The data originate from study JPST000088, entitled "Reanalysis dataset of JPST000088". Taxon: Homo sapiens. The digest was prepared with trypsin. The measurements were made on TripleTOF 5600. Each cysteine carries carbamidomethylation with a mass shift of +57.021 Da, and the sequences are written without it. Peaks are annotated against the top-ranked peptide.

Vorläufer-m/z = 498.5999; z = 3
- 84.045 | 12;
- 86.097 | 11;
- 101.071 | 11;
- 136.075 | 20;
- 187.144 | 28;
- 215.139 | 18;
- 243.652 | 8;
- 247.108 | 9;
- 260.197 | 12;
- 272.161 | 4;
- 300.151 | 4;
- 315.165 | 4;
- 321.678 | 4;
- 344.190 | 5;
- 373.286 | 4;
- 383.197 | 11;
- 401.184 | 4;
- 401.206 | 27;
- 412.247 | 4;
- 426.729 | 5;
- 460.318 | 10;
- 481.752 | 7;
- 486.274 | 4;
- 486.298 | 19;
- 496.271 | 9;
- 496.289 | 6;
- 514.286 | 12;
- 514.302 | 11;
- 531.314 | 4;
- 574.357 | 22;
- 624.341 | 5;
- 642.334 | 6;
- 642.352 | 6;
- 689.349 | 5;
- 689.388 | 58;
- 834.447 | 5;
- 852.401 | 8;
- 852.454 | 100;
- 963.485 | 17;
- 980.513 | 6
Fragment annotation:
y2: 260.197
y3: 373.286
y3++: 187.144
y4: 460.318
y5: 574.357
y6: 689.388
y7: 852.454
y7++: 426.729
y8: 980.513
b2: 215.139
b3: 344.190
b4: 401.206
b5: 514.286
b6: 642.352
y7-H2O: 834.447
y8-NH3: 963.485
y8-H2O++: 481.752
b4-H2O: 383.197
b5-H2O: 496.271
b6-H2O: 624.341
a5: 486.298
immonium E-H2O: 84.045
immonium L/I: 86.097
immonium Q: 101.071
immonium Y: 136.075
Best candidate: TLEGIQYDNSILK
Est. probability: 0.99
Calculated mass: 1492.7773 Da
Precursor error: +0.4 ppm